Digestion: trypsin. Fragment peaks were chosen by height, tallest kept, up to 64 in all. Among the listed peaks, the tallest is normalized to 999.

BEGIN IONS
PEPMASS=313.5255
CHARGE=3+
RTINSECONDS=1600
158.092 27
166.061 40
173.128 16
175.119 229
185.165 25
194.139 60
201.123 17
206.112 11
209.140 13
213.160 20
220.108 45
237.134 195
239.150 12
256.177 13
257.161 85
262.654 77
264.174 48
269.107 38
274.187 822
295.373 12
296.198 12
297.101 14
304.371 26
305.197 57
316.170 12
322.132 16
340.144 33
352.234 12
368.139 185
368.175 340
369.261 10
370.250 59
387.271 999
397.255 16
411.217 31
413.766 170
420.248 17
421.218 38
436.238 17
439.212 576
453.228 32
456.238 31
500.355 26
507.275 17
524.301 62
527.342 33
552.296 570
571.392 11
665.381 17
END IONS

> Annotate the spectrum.
175.119 y_1 +R; 274.187 y_2 +V; 387.271 y_3 +I; 194.139 y_3++; 500.355 y_4 +I; 571.392 y_5 +A; 420.248 y_7++ +HM; 237.134 b_2 +VH; 368.175 b_3 +M; 439.212 b_4 +A; 220.108 b_4++; 552.296 b_5 +I; 665.381 b_6 +I; 158.092 y_1-NH3; 256.177 y_2-H2O; 257.161 y_2-NH3; 369.261 y_3-H2O; 209.140 a_2; 411.217 a_4; 524.301 a_5; 185.165 IV-CO internal; 213.160 IV internal; 269.107 HM internal; 316.170 MAI internal; 340.144 HMA internal; 453.228 HMAI internal

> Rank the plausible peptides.
VHMAIIVR (very high)

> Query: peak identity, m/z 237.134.
m/z: 237.134 | Ion: b_2 | Description: the first 2 residues (VH), charge 1+

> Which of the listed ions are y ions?
y1, y2, y3, y4, y5 and y7.